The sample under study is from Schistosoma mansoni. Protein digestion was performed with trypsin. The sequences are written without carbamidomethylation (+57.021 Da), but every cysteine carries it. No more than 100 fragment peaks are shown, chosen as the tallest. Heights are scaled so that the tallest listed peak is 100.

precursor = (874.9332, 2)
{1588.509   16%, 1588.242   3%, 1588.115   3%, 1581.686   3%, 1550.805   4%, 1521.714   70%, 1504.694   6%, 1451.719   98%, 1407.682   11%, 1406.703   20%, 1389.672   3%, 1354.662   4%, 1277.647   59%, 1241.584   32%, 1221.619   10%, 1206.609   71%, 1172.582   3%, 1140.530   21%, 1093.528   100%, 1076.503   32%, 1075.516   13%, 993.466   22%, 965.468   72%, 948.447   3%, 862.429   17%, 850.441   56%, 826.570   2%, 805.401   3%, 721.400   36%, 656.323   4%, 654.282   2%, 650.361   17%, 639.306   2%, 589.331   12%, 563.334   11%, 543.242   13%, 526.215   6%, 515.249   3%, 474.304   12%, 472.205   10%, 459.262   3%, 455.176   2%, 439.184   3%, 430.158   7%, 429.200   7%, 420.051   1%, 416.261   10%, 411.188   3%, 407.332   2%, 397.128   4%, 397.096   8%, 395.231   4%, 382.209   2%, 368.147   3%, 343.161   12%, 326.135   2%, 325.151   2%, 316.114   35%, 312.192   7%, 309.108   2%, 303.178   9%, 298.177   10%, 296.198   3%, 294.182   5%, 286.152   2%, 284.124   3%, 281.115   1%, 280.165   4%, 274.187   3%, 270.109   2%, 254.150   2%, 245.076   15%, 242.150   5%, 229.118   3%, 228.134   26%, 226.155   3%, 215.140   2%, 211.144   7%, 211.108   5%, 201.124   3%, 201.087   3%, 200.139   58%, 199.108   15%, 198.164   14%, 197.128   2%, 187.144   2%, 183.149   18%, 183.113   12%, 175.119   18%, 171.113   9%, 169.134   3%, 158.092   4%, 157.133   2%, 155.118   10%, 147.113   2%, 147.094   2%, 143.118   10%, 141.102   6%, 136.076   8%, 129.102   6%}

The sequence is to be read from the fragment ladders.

For the precursor at m/z 874.9332 in charge state 2+, the neutral mass is 1747.852 Da.

y fragments, read from the C-terminus, starting with one water and one proton (19.018):
y1 175.119: +156.101 = R
y2 303.178: +128.059 = Q
y3 416.261: +113.083 = L/I
y4 563.334: +147.073 = F
y5 650.361: +87.027 = S
y6 721.400: +71.039 = A
y7 850.441: +129.041 = E
y8 965.468: +115.027 = D
y9 1093.528: +128.060 = Q
y10 1206.609: +113.081 = L/I
y11 1277.647: +71.038 = A
y12 1406.703: +129.056 = E
y13 1521.714: +115.011 = D
Between the last y ion and the whole peptide (MH+): 227.15 = a gap that fits A + R, or K + V, or L/I + N, or Q + V (order open)

We read the b series from the N-terminus, starting from a proton (1.007):
b2 228.134: +227.127 = a gap that fits A + R, or L/I + N, or Q + V (order open)
b3 343.161: +115.027 = D
b4 472.205: +129.044 = E
b5 543.242: +71.037 = A
b6 656.323: +113.081 = L/I

From these steps alone: <227.127>DEALQDEASFLQR. L = Leu or Ile.

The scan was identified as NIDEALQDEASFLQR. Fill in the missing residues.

227.127 = NI (calculated 227.127)
Calculated mass 1747.838 Da; observed 1747.852 Da.

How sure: highly likely, 90%
Peak labels:
| m/z | ion |
|---|---|
| 175.12 | y1 |
| 303.18 | y2 |
| 416.26 | y3 |
| 563.33 | y4 |
| 650.36 | y5 |
| 721.40 | y6 |
| 850.44 | y7 |
| 965.47 | y8 |
| 1093.53 | y9 |
| 1206.61 | y10 |
| 1277.65 | y11 |
| 1406.70 | y12 |
| 1521.71 | y13 |
| 228.13 | b2 |
| 343.16 | b3 |
| 472.21 | b4 |
| 543.24 | b5 |
| 656.32 | b6 |
| 158.09 | y1-NH3 |
| 286.15 | y2-NH3 |
| 948.45 | y8-NH3 |
| 1075.52 | y9-H2O |
| 1076.50 | y9-NH3 |
| 1389.67 | y12-NH3 |
| 1504.69 | y13-NH3 |
| 211.11 | b2-NH3 |
| 325.15 | b3-H2O |
| 326.14 | b3-NH3 |
| 455.18 | b4-NH3 |
| 526.22 | b5-NH3 |
| 200.14 | a2 |
| 515.25 | a5 |
| 201.09 | int(EA) |
| 201.12 | int(ID-CO) |
| 229.12 | int(ID) |
| 242.15 | int(LQ) |
| 245.08 | int(DE) |
| 316.11 | int(DEA) |
| 429.20 | int(IDEA) |
Apparently also in the isolation window: TPVPITFMGTDDSIVR [z=2] - b2 199.11, y2 274.19, b3 298.18, b4 395.23, y4 474.30, y5 589.33, y7 805.40, y8 862.43, y9 993.47, y10 1140.53, y11 1241.58, y12 1354.66, y13 1451.72